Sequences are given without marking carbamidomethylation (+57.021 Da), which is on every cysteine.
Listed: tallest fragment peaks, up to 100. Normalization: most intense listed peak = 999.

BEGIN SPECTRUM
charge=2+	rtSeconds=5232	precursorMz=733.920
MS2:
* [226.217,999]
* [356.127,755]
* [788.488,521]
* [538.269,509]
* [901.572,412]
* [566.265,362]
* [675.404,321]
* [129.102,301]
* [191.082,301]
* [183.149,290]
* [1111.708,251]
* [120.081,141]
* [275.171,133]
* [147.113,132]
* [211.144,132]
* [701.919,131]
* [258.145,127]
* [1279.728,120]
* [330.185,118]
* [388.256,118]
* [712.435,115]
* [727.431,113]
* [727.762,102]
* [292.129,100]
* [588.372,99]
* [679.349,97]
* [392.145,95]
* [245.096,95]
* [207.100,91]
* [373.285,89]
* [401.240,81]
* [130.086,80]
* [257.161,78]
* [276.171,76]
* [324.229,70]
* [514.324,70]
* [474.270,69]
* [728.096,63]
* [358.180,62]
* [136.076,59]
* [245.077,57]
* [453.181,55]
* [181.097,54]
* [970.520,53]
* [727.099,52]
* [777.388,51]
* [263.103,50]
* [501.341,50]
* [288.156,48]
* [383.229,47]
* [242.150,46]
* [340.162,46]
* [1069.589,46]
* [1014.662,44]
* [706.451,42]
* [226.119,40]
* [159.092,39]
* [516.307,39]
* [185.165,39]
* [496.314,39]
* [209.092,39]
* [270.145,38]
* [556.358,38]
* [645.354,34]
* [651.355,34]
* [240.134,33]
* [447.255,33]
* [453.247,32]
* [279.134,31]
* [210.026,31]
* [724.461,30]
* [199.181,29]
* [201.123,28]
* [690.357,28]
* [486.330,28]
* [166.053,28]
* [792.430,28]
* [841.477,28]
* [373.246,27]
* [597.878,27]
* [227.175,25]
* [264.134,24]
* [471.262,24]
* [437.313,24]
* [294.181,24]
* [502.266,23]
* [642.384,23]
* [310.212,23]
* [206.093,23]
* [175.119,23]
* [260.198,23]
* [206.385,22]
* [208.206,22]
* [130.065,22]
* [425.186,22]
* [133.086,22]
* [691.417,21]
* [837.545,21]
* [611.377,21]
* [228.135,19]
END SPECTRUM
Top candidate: (pyro)-QPM(ox)PIILSSLLQK 99%
Intensity explained: 63%; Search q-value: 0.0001; Precursor neutral mass: 1465.825 Da; Stretches of unproven order: Q1-P2
What each peak is:
- y1, 147.11
- y2, 275.17
- y3, 388.26
- y4, 501.34
- y5, 588.37
- y6, 675.40
- y7, 788.49
- y8, 901.57
- y9, 1014.66
- y10, 1111.71
- y10 2+, 556.36
- b2, 209.09
- b3, 356.13
- b4, 453.18
- b5, 566.27
- b6, 679.35
- b7, 792.43
- y1-H2O, 129.10
- y1-NH3, 130.09
- y2-H2O, 257.16
- y2-NH3, 258.15
- b2-H2O, 191.08
- b3-CH4SO, 292.13
- b5-CH4SO, 502.27
- a2, 181.10
- a4, 425.19
- a5, 538.27
- a6, 651.36
- precursor-CH4SO 2+, 701.92
- int(PI-CO), 183.15
- int(II-CO), 199.18
- int(LS), 201.12
- int(PI), 211.14
- int(II), 227.18
- int(LQ), 242.15
- int(PM(ox)), 245.10
- int(LSS-H2O), 270.15
- int(LSS), 288.16
- int(PII), 324.23
- int(M(ox)PI), 358.18
- int(ILSS), 401.24
- int(PIIL), 437.31
- int(M(ox)PII), 471.26
- int(PIILSS), 611.38

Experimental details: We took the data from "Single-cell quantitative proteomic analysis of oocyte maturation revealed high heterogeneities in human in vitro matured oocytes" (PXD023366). Source species: Homo sapiens. Conditions of this sample: material: oocyte (single cell); time: germinal vesicle stage; treatment: none (immature). Digestion was done with trypsin. Recorded with HCD fragmentation (instrument: Q Exactive HF).